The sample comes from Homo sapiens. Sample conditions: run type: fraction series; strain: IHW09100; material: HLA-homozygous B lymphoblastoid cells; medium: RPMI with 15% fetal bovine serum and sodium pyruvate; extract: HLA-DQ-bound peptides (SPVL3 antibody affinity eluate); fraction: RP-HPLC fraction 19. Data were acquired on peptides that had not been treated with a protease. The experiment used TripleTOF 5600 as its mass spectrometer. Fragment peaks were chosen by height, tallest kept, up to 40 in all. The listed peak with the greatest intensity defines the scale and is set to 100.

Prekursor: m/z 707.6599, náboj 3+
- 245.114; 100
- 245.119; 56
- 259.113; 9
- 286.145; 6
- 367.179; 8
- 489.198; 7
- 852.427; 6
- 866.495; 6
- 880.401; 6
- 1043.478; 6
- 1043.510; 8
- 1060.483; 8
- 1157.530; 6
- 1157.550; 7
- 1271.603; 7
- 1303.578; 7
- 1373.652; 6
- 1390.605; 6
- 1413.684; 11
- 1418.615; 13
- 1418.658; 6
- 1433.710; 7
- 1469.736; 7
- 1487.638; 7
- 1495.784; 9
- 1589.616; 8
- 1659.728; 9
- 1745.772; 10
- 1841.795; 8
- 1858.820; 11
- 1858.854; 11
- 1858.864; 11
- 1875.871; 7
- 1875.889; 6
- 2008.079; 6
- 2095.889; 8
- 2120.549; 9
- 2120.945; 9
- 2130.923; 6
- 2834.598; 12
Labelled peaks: 245.114: y_2 +PE; 880.401: b_8; 1043.478: b_9 +Y; 1157.530: b_10 +N; 1271.603: b_11 +N; 1418.658: b_12 +F; 1060.483: y_10-H2O; 1487.638: b_13-H2O; 1659.728: b_15-NH3; 1745.772: b_16-H2O; 1858.854: b_17-H2O; 852.427: a_8; 2120.945: parent
Best candidate: NPPSREAQYNNFSGNSLPE - very likely, 90%
Modified residues: none
Calculated mass: 2119.9559 Da
Error: +0.9 ppm
Matched intensity: 42%
Backbone bonds with an ion: 6 of 18